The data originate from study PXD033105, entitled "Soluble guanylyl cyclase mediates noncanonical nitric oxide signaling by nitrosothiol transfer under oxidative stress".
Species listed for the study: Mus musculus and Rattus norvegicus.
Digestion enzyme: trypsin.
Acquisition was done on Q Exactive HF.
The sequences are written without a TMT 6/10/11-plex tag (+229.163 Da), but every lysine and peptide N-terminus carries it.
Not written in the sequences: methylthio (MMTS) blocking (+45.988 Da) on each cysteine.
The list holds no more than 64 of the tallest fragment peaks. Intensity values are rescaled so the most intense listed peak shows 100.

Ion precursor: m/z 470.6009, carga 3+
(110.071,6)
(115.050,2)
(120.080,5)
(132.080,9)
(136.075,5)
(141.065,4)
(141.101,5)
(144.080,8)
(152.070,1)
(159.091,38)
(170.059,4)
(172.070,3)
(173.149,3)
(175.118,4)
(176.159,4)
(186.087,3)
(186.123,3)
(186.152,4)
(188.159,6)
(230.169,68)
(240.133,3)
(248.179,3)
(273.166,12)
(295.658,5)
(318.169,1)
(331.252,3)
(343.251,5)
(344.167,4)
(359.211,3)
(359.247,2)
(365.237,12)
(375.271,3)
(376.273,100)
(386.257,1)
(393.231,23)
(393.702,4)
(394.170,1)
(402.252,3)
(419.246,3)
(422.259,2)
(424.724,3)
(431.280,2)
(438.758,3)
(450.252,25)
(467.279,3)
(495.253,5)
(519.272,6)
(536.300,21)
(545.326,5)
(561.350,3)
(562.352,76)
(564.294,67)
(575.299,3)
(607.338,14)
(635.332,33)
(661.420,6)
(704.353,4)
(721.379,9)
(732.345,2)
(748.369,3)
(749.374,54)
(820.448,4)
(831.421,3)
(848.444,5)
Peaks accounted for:
mz,ion
376.273,y1+
562.352,y2+
661.420,y3+
393.231,b1+
450.252,b2+
564.294,b3+
635.332,b4+
749.374,b5+
848.444,b6+
359.247,y1-NH3+
545.326,y2-NH3+
273.166,y2-NH3++
732.345,b5-NH3+
831.421,b6-NH3+
365.237,a1+
422.259,a2+
536.300,a3+
607.338,a4+
721.379,a5+
820.448,a6+
172.070,internal-GN
186.087,internal-NA
136.075,imm. Y
159.091,imm. W
230.169,whole tag
Call: YGNANVWK, probability 99%
Mods: only the fixed ones; Elemental formula: C60[13C]8H102N14[15N]2O16; Calculated mass: 1408.7869 Da; Precursor mass error: -4.3 ppm; Intensity explained: 80%; Cleavages seen: 7 of 7; Stretches of unproven order: none